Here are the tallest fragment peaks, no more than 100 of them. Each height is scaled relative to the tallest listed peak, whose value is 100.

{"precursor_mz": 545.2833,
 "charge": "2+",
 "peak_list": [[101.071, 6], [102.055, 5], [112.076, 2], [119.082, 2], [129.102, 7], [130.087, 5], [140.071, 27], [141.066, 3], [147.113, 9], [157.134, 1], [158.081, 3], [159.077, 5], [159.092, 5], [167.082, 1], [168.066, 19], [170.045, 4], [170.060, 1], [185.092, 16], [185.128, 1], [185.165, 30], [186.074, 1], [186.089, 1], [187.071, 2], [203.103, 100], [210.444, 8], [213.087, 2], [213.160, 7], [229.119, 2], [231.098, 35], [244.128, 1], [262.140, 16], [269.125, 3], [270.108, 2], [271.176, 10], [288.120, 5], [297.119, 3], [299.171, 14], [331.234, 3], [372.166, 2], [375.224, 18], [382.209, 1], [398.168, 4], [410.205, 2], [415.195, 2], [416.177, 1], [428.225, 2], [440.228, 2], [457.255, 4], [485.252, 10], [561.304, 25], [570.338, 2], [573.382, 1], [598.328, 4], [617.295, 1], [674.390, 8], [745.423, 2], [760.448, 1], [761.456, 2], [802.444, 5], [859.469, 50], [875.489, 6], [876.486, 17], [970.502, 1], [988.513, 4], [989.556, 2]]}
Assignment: TEGGAIWLDK
Match probability: 0.99
Elemental formula: C49H76N12O16
Monoisotopic mass: 1088.5502 Da
Precursor mass error: +1.7 ppm
Backbone bonds with an ion: 9 of 9
Protein: Tyrosine--tRNA ligase 1 (tyrS1, P22326)
Species: Bacillus subtilis
Neutral mass: 1088.552 Da
Order not fixed by the main ion series: none
Marked peaks: {"imm(E)": 102.06, "y1-H2O": 129.10, "y1-NH3": 130.09, "y1": 147.11, "internal AI-CO": 157.13, "internal EG-CO": 159.08, "imm(W)": 159.09, "internal AI": 185.13, "internal GGA": 186.09, "internal EG": 187.07, "a2": 203.10, "b2-H2O": 213.09, "internal LD": 229.12, "b2": 231.10, "y2-H2O": 244.13, "y2": 262.14, "b3-H2O": 270.11, "b3": 288.12, "internal GGAI": 299.17, "y3": 375.22, "b5-H2O": 398.17, "internal WLD": 415.20, "b5": 416.18, "y4": 561.30, "y5": 674.39, "y6": 745.42, "y7": 802.44, "y8": 859.47, "y9-H2O": 970.50, "y9": 988.51}

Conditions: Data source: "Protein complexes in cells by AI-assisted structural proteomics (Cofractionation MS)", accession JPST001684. Taxon: Bacillus subtilis subsp. subtilis str. 168. Digestion enzyme: trypsin. Recorded on Q Exactive.